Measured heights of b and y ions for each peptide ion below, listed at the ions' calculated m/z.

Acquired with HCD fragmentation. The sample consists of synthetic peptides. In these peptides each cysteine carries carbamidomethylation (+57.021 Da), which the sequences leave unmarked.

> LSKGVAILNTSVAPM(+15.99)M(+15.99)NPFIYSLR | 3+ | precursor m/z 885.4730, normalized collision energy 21
175.119;5 "y1"|288.203;1 "y2"|375.235;8 "y3"|
448.255;3 "y7²⁺"|485.308;5 "b5"|499.306;2 "b10²⁺"|
538.298;16 "y4"|556.345;4 "b6"|592.356;3 "b12²⁺"|
627.874;9 "b13²⁺"|651.382;3 "y5"|700.839;100 "y11²⁺"|
736.357;26 "y12²⁺"|782.513;4 "b8"|785.891;2 "y13²⁺"|
798.451;2 "y6"|823.436;2 "b16²⁺"|829.407;4 "y14²⁺"|
880.458;25 "b17²⁺"|895.504;12 "y7"|936.953;2 "y16²⁺"|
993.495;3 "y17²⁺"|1009.547;4 "y8"|1084.636;2 "b11"|
1156.582;3 "y9"|1183.704;7 "b12"|1254.742;28 "b13"|
1400.670;18 "y11"|1471.707;3 "y12"

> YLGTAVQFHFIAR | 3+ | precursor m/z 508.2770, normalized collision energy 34
175.119;36 "y1"|246.156;36 "y2"|277.155;55 "b2"|
322.187;19 "y5²⁺"|334.176;8 "b3"|359.240;32 "y3"|
395.722;16 "y6²⁺"|435.224;1 "b4"|459.751;23 "y7²⁺"|
506.309;62 "y4"|509.285;48 "y8²⁺"|544.804;42 "y9²⁺"|
595.327;21 "y10²⁺"|623.838;91 "y11²⁺"|643.367;82 "y5"|
680.380;15 "y12²⁺"|790.436;90 "y6"|918.494;100 "y7"|
1017.563;27 "y8"|1088.600;14 "y9"|1246.669;1 "y11"

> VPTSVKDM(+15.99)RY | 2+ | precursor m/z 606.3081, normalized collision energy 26
182.081;9 "y1"|197.128;8 "b2"|298.176;4 "b3"|
385.208;5 "b4"|457.724;4 "y7²⁺"|484.277;5 "b5"|
485.218;32 "y3"|508.247;15 "y8²⁺"|556.774;100 "y9²⁺"|
600.245;9 "y4"|612.372;5 "b6"|727.398;28 "b7"|
728.340;18 "y5"|827.408;6 "y6"|914.440;6 "y7"|
1015.488;16 "y8"|1112.541;2 "y9"